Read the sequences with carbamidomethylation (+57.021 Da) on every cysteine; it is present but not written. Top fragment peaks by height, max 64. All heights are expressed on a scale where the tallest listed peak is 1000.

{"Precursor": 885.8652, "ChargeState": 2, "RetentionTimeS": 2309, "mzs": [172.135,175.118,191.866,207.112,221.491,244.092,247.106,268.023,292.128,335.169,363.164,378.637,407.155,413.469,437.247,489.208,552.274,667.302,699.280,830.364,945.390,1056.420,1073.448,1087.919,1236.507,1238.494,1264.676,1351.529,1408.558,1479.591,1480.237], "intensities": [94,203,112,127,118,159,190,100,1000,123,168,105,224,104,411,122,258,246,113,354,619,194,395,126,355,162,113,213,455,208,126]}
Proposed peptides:
#1 GAYAGDYQDYDDYVR (prob. 0.99)
PTMs: none
Chemical formula: C78H103N19O29
Calculated monoisotopic mass: 1769.7169 Da
Mass error: -0.6 ppm
Source protein: MmpS3 protein (MSMEG_1932, A0QTR1)
Protein positions: 41-55
Species: Mycolicibacterium smegmatis
Stretches of unproven order: G1-Y3, Y13-V14
Fragment matches:
| m/z | ion |
|---|---|
| 175.118 | y1 |
| 244.092 | int. QD |
| 292.128 | b3 |
| 335.169 | a4 |
| 363.164 | b4 |
| 407.155 | int. DYQ |
| 437.247 | y3 |
| 552.274 | y4 |
| 667.302 | y5 |
| 830.364 | y6 |
| 945.390 | y7 |
| 1056.420 | y8-17 |
| 1073.448 | y8 |
| 1236.507 | y9 |
| 1351.529 | y10 |
| 1408.558 | y11 |
| 1479.591 | y12 |

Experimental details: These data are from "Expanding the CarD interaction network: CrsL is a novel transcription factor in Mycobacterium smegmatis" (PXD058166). This one is from Mycolicibacterium smegmatis. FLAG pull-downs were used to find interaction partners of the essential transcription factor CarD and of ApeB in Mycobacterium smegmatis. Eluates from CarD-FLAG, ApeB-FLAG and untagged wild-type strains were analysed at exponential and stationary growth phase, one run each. Recorded for this sample: material: cells; genotype: ApeB-FLAG; treatment: anhydrotetracycline induction; dose: 10 ng/mL anhydrotetracycline; time: stationary phase (24 h); medium: Middlebrook 7H9 with 0.2% glycerol and 0.05% Tween 80; extract: anti-FLAG immunoprecipitation eluate. The proteins had been digested by trypsin. The spectra come from Orbitrap Fusion Lumos, and fragmentation was by HCD.